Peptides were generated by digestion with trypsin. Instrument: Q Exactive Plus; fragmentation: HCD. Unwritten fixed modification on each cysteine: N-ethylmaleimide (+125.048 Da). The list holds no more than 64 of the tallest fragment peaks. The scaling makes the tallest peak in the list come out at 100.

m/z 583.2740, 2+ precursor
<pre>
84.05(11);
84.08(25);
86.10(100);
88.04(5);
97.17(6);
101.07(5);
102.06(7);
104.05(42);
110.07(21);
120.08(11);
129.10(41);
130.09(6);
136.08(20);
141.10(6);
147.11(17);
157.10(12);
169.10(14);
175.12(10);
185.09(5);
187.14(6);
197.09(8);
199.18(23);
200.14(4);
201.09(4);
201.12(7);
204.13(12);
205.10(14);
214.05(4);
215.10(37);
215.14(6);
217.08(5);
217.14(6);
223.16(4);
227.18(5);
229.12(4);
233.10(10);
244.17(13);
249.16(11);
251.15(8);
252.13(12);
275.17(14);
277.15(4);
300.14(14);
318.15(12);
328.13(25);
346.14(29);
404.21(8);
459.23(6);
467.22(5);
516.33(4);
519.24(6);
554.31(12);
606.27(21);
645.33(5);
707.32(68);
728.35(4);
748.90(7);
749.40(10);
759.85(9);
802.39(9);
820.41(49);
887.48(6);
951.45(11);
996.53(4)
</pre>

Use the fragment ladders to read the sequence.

The precursor appears at m/z 583.2740 with charge 2+; its neutral mass is 1164.533 Da.

Series: y; read from: C-terminus; start: water plus a proton (19.018):
y1 147.11: +128.09 = K
y2 204.13: +57.02 = G
y3 275.17: +71.04 = A
y4 404.21: +129.04 = E
y5 519.24: +115.03 = D
y6 606.27: +87.03 = S
y7 707.32: +101.05 = T
y8 820.41: +113.09 = L/I
y9 951.45: +131.04 = M
Step from the last y ion to MH+: 214.09 = tentatively D + V, order unknown

b ions: N-terminus first, starting mass one proton (1.007):
b2 215.10: +214.09 = tentatively D + V, order unknown
b3 346.14: +131.04 = M
b4 459.23: +113.09 = L/I

Putting the steps together: [gap 214.09]MLTSDEAGK. This is not a full sequence. I and L are not distinguished.

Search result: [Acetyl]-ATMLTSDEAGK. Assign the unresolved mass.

[Acetyl]-AT accounts for the 214.09 gap (calc. 214.095).
Whole peptide: calculated 1164.533 Da, measured 1164.533.

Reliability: firm
Marked peaks: E-H2O immonium (84.05), K-NH3 immonium (84.08), L/I immonium (86.10), D immonium (88.04), E immonium (102.06), M immonium (104.05), y1-H2O (129.10), y1-NH3 (130.09), y1 (147.11), LT-CO internal (187.14), b2-H2O (197.09), EA internal (201.09), y2 (204.13), TM-CO internal (205.10), b2 (215.10), LT internal (215.14), TM internal (233.10), y3 (275.17), a3 (318.15), b3-H2O (328.13), b3 (346.14), y4 (404.21), b4 (459.23), y9-H2O^2 (467.22), y5 (519.24), y6 (606.27), y7 (707.32), y8-H2O (802.39), y8 (820.41), y9 (951.45)